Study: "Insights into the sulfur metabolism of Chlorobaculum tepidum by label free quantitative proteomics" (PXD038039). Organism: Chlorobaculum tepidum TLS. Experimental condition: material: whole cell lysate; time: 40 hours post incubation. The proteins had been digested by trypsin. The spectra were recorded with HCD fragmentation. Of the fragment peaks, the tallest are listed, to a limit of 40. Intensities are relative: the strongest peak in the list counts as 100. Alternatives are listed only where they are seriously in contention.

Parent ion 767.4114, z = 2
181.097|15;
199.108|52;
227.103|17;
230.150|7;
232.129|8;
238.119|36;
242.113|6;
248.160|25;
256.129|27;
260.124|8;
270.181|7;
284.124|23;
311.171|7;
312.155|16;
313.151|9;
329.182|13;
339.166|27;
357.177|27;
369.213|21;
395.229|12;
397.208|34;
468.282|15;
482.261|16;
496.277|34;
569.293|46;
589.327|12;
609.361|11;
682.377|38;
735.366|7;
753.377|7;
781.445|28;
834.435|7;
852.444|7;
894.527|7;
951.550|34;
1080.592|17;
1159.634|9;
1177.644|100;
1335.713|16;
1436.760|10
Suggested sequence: PTGTPEGLVISSFTK
Estimated probability: 0.99
Modifications: none | Theoretical neutral mass: 1532.8086 Da | Precursor error: -0.2 ppm | Backbone bonds with an ion: 13 of 14 | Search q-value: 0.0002 | Protein's organism: Chlorobaculum tepidum | Precursor neutral mass: 1532.808 Da | Specificity: one end was not made by the enzyme | Order not fixed by the main ion series: T14-K15
Annotation: {"b2-18": 181.097, "b2": 199.108, "internal PE": 227.103, "y2-18": 230.150, "b3-18": 238.119, "internal TGT-18": 242.113, "y2": 248.160, "b3": 256.129, "internal TGT": 260.124, "internal GLV": 270.181, "internal PEG": 284.124, "a4": 329.182, "b4-18": 339.166, "b4": 357.177, "y3": 395.229, "internal PEGL": 397.208, "y4": 482.261, "internal PEGLV": 496.277, "y5": 569.293, "y11^2": 589.327, "internal PEGLVI": 609.361, "y6": 682.377, "b8-18": 735.366, "b8": 753.377, "y7": 781.445, "b9-18": 834.435, "b9": 852.444, "y8": 894.527, "y9": 951.550, "y10": 1080.592, "y11-18": 1159.634, "y11": 1177.644, "y13": 1335.713, "y14": 1436.760}